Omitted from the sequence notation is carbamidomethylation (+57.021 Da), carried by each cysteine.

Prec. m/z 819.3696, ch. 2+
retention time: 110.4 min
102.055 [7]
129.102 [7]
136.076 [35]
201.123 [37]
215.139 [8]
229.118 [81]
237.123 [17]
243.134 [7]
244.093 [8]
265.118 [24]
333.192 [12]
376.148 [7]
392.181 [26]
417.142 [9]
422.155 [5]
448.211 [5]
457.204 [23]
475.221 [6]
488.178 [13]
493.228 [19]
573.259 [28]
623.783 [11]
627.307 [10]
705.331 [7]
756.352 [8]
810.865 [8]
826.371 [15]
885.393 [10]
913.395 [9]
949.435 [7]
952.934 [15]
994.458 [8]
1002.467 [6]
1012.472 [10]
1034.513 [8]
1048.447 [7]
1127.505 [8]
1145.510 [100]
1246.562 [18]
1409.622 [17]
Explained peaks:
457.204: y(4)
627.307: y(6) +GL
756.352: y(7) +E
885.393: y(8) +E
1145.510: y(10) +PY
573.259: y(10)^2
1246.562: y(11) +T
623.783: y(11)^2
1409.622: y(12) +Y
229.118: b(2) +VE
392.181: b(3) +Y
493.228: b(4) +T
1127.505: y(10)-H2O
475.221: b(4)-H2O
201.123: a(2)
237.123: int YT-CO
265.118: int YT
422.155: int YEE
102.055: immonium E
136.076: immonium Y
Suggested sequence: VEYTPYEEGLHSVD (0.99)
Mods: none
Elemental formula: C73H104N16O27
Explained intensity: 74%
Bond coverage: 7 of 13
From protein: Filamin-A (FLNA, P21333)
Protein positions: 1319-1332
Stretches of unproven order: V1-E2, P5-Y6, G9-L10, H11-D14

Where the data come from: The specimen is from Homo sapiens. Fragmentation type: HCD.